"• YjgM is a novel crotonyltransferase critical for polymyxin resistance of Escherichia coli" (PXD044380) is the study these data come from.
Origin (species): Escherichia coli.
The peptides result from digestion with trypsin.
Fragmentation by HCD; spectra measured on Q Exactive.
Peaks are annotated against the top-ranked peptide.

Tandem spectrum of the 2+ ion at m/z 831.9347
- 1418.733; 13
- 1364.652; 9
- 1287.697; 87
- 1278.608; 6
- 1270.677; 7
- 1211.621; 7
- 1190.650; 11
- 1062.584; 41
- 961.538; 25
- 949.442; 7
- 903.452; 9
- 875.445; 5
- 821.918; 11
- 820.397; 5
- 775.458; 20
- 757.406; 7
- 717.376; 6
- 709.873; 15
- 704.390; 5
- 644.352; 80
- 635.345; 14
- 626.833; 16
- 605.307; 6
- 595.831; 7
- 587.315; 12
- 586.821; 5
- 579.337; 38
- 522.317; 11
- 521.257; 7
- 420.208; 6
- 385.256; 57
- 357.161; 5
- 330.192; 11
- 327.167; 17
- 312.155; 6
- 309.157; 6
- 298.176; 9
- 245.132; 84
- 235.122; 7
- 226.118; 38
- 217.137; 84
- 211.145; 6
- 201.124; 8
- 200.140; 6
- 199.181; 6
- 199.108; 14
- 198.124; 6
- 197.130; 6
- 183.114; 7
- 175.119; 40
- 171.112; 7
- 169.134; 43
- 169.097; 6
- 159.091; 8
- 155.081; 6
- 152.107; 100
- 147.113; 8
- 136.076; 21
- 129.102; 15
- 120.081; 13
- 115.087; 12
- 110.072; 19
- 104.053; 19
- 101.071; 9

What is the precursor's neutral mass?
Result 1661.855 Da; calc: (m/z − 1.00728) × 2.

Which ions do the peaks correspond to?
| m/z | ion |
|---|---|
| 175.119 | y1 +R |
| 385.256 | y3 +PL |
| 522.317 | y4 +H |
| 579.337 | y5 +G |
| 775.458 | y6 +K[Crotonyl] |
| 961.538 | y7 +W |
| 1062.584 | y8 +T |
| 1190.650 | y9 +Q |
| 595.831 | y9(2+) |
| 1287.697 | y10 +P |
| 644.352 | y10(2+) |
| 1418.733 | y11 +M |
| 709.873 | y11(2+) |
| 245.132 | b2 +IM |
| 1278.608 | b10 |
| 586.821 | y9-H2O(2+) |
| 587.315 | y9-NH3(2+) |
| 1270.677 | y10-NH3 |
| 635.345 | y10-H2O(2+) |
| 217.137 | a2 |
| 198.124 | internal PQ-CO |
| 211.145 | internal PL |
| 226.118 | internal PQ |
| 235.122 | internal HP |
| 309.157 | internal PQT-H2O |
| 327.167 | internal PQT |
| 357.161 | internal MPQ |
| 101.071 | Q immonium |
| 104.053 | M immonium |
| 110.072 | H immonium |
| 159.091 | W immonium |

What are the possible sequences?
1) IMMPQTWK[Crotonyl]GHPLR: confident